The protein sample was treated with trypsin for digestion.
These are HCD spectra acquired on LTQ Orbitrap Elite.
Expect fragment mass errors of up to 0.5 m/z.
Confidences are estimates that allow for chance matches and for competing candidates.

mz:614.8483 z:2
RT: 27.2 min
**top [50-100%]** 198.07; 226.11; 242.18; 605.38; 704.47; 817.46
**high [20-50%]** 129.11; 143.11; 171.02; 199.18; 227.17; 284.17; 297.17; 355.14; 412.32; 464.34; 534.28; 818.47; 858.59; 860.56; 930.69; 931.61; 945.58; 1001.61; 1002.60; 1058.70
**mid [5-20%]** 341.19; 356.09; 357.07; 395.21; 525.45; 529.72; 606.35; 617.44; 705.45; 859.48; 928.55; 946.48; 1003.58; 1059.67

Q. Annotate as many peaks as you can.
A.
534.28  y5+
605.38  y6+
704.47  y7+
817.46  y8+
945.58  y9+
1058.70  y10+
284.17  b3+
412.32  b4+
525.45  b5+
129.11  y1-H2O+
928.55  y9-NH3+
464.34  y9-H2O++
395.21  b4-NH3+
143.11  a2+
606.35  y6+ isotope
705.45  y7+ isotope
818.47  y8+ isotope
946.48  y9+ isotope
1059.67  y10+ isotope

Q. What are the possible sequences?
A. AVLQLVASNEGK [0.99]

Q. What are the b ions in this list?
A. b3, b4 and b5.